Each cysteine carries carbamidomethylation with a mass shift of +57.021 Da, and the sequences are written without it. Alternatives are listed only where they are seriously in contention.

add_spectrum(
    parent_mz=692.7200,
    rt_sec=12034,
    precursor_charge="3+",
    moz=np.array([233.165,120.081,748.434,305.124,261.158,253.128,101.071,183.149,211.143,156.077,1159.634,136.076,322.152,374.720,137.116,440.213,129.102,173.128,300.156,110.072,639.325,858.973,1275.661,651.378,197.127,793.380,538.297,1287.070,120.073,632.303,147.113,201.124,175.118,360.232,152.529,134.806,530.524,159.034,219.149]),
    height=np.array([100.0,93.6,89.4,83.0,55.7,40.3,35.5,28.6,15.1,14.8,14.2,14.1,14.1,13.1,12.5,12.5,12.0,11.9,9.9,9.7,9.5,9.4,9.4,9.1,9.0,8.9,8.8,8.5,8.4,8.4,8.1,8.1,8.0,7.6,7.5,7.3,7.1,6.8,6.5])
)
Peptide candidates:
- IFVAELKDPSQ[Deamidated]VPIYSLR: tentative
- IFVAELKDPSQVPIYSLR as its M+1 isotope: speculative
The extra dalton could be deamidation or an isotope peak.
Source protein: 3'-5' exoribonuclease HELZ2 (HELZ2, Q9BYK8)
Residues: 1473-1490
Taxon: Homo sapiens
Precursor neutral mass: 2075.138 Da
Fragment assignments, assuming the first:
- a2, 233.165
- imm. F, 120.081
- y6, 748.434
- b2, 261.158
- int. PI-CO, 183.149
- int. PI, 211.143
- imm. Y, 136.076
- y6++, 374.720
- int. SL-CO, 173.128
- int. VAE, 300.156
- y15++, 858.973
- y11, 1275.661
- y5, 651.378
- int. VP, 197.127
- y4, 538.297
- int. SL, 201.124
- y1, 175.118
- b3, 360.232

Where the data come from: The biological material was derived from Homo sapiens. Sample conditions: material: formalin-fixed paraffin-embedded tumor tissue; clinical group: diffuse large B-cell lymphoma; mixed: patient tumor and super-SILAC cell line standard; extract: tryptic peptides, strong anion exchange fractionation. Cleavage enzyme: trypsin. The spectra were recorded with HCD fragmentation.